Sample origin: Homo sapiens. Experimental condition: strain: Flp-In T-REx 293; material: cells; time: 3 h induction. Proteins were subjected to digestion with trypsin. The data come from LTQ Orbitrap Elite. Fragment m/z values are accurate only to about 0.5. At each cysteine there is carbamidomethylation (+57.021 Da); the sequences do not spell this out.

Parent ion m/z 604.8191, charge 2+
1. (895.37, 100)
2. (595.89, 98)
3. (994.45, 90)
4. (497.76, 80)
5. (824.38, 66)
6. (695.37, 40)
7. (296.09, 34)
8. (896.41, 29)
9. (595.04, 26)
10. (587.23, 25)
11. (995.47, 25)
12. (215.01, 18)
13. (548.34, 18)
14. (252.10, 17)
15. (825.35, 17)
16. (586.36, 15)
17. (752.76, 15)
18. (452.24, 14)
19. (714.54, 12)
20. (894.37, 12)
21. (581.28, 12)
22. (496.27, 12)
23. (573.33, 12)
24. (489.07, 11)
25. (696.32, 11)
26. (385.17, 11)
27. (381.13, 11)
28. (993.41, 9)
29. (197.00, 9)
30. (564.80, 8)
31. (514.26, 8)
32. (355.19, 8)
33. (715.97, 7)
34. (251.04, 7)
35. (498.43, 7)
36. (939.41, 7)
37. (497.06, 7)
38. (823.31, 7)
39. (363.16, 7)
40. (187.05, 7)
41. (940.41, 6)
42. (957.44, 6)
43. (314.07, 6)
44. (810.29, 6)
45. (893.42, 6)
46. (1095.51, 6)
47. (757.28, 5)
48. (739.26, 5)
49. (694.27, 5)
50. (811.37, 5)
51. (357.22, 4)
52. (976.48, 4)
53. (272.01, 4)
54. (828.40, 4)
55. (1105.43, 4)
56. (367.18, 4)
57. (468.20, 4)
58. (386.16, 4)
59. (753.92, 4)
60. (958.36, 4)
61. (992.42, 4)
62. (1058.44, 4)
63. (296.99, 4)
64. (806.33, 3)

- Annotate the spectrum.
  252.10 y(2), 381.13 y(3), 452.24 y(4), 581.28 y(5), 695.37 y(6), 824.38 y(7), 895.37 y(8), 994.45 y(9), 497.76 y(9)^2+, 1095.51 y(10), 548.34 y(10)^2+, 215.01 b(2), 314.07 b(3), 385.17 b(4), 514.26 b(5), 757.28 b(7), 828.40 b(8), 957.44 b(9), 1058.44 b(10), 363.16 y(3)-H2O, 806.33 y(7)-H2O, 976.48 y(9)-H2O, 197.00 b(2)-H2O, 296.09 b(3)-H2O, 367.18 b(4)-H2O, 496.27 b(5)-H2O, 739.26 b(7)-H2O, 810.29 b(8)-H2O, 939.41 b(9)-H2O, 187.05 a(2), 357.22 a(4), 595.89 parent-H2O^2+, 386.16 b(4) 13C, 696.32 y(6) 13C, 825.35 y(7) 13C, 896.41 y(8) 13C, 958.36 b(9) 13C, 995.47 y(9) 13C

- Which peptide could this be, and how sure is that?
    LTVAENEAETK[Label:2H(4)], probability 0.99

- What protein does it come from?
  Bifunctional glutamate/proline--tRNA ligase (EPRS1, P07814), residues 1390 to 1400.

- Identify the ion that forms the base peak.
  m/z: 895.37 | Ion: y(8) | Description: the last 8 residues (AENEAETK), charge 1+

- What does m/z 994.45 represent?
  m/z: 994.45 | Ion: y(9) | Description: the last 9 residues (VAENEAETK), charge 1+